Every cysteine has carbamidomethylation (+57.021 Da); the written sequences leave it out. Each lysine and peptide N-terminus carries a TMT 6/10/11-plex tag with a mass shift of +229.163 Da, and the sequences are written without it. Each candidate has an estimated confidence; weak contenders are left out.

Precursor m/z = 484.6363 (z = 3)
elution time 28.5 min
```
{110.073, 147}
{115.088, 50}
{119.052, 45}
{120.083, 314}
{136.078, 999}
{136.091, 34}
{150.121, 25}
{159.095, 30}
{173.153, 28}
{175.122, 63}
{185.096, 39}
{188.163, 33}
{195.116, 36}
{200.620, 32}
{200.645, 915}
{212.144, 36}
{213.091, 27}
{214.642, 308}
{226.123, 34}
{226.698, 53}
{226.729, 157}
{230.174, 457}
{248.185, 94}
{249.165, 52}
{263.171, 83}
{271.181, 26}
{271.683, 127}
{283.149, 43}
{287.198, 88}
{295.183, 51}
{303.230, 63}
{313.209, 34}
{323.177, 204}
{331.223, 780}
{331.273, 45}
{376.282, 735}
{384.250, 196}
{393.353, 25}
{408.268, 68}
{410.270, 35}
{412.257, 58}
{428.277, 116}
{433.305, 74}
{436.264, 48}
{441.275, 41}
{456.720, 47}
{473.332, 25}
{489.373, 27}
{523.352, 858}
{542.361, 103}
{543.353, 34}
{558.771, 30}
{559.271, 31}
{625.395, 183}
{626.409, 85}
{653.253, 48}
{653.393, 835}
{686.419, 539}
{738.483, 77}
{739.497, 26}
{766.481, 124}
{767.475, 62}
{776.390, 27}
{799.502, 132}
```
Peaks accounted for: 376.282 is y1, 523.352 is y2, 686.419 is y3, 799.502 is y4, 331.223 is b1, 428.277 is b2, 653.393 is b4, 766.481 is b5, 410.270 is b2-H2O, 303.230 is a1, 625.395 is a4, 738.483 is a5, 195.116 is PP internal, 226.123 is PQ internal, 323.177 is PPQ internal, 436.264 is PPQI internal, 120.083 is imm(F), 136.078 is imm(Y), 230.174 is cleaved tag, 626.409 is a4 M+1, 739.497 is a5 M+1, 767.475 is b5 M+1
Peptide candidates: {"TPPQIYFK": 0.99}
PTMs: only the fixed ones | Chemical formula: C65[13C]8H112N12[15N]2O16 | Precursor mass error: +19.3 ppm | Intensity explained: 66% | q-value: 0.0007 | Protein match: Developmentally-regulated G-protein 1 (DRG1, Q9LQK0) | Location: 173-180 | Species: Arabidopsis thaliana | Neutral mass: 1450.887 Da | Order not shown by the fragments: P3-Q4

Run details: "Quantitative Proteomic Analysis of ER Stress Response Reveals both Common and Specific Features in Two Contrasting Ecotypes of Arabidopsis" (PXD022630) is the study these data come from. Sampled organism(s): Arabidopsis thaliana. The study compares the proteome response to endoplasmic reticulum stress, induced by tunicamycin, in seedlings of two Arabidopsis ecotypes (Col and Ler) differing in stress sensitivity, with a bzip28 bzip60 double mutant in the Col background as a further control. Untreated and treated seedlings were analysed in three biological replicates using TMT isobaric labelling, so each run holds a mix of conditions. Sample conditions: material: whole seedlings. The proteins had been digested by trypsin. Data were collected with HCD fragmentation on Q Exactive.